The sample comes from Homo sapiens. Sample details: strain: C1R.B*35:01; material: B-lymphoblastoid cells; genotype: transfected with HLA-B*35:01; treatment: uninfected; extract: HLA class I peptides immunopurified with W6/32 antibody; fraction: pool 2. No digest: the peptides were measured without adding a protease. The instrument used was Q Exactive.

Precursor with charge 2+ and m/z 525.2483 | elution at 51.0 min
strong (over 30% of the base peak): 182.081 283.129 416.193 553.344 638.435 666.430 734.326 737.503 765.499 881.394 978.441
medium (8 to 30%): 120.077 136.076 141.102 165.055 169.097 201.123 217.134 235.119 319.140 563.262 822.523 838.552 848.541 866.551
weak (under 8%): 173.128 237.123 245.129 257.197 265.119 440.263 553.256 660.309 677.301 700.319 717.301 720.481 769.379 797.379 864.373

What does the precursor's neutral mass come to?
By the relation M = (m/z − 1.00728) × 2, M is 1048.482 Da.

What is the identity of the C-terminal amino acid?
It is tyrosine (Y).

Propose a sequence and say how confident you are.
APFGNFPHY
Assignment confidence: high

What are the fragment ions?
881.39 y7; 734.33 y6; 416.19 y3; 978.44 y8; 182.08 y1; 136.08 immonium Y; 141.10 a2; 217.13 int. PF-CO; 319.14 y2; 169.10 b2; 235.12 int. PH; 563.26 y4; 245.13 int. PF; 677.30 y5; 864.37 y7-NH3; 717.30 y6-NH3
Probable co-eluting peptide: RPSVLIVTY (2+), giving 283.13 y2; 440.26 b4; 553.34 b5; 666.43 b6; 765.50 b7; 866.55 b8